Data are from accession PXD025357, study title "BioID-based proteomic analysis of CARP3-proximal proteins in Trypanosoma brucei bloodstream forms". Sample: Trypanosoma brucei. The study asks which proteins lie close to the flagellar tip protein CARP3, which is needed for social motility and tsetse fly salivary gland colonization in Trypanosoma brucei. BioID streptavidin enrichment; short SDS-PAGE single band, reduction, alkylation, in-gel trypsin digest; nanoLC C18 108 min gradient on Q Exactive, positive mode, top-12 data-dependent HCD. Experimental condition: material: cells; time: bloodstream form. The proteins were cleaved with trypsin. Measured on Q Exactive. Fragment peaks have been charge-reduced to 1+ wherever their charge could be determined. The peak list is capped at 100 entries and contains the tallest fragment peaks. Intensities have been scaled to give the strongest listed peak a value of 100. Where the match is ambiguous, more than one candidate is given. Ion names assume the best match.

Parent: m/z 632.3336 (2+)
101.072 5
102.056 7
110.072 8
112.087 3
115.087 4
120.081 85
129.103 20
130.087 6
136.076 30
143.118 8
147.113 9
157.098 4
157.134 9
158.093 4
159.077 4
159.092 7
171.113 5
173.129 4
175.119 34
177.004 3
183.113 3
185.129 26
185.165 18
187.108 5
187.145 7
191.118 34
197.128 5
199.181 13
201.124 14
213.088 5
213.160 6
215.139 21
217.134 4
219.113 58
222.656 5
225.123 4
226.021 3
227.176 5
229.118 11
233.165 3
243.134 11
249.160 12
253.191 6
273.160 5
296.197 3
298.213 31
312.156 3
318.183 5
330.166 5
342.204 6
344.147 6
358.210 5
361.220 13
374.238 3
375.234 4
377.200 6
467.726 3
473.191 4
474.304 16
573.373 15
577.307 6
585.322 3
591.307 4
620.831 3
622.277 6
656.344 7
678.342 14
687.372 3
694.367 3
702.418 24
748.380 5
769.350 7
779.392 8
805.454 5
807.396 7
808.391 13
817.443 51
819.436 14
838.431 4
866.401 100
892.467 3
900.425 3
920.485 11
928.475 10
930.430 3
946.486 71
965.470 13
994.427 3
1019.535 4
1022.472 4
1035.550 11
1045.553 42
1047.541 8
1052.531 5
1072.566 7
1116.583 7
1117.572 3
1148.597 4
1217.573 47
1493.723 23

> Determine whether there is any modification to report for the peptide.
No.

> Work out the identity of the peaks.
{"immonium E": 102.056, "immonium R-NH3": 112.087, "immonium F": 120.081, "y(1)-NH3": 158.093, "y(1)": 175.119, "a(2)": 191.118, "b(2)": 219.113, "b(3)": 318.183, "EVI internal": 342.204, "VED internal": 344.147, "y(3)": 361.220, "VEDE internal": 473.191, "y(4)": 474.304, "y(5)": 573.373, "y(6)": 702.418, "y(7)": 817.443, "y(8)-H2O": 928.475, "y(8)": 946.486, "y(9)": 1045.553, "y(10)": 1116.583}

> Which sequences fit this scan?
  FAVEDEVISVR (99%)

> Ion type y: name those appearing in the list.
y1, y3, y4, y5, y6, y7, y8, y9 and y10.

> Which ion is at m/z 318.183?
m/z: 318.183 | Ion: b(3) | Description: the first 3 residues (FAV), charge 1+

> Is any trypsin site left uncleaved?
None present.

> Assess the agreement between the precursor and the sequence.
Taking 632.3326 as the calculated m/z, the error equals +1.6 ppm.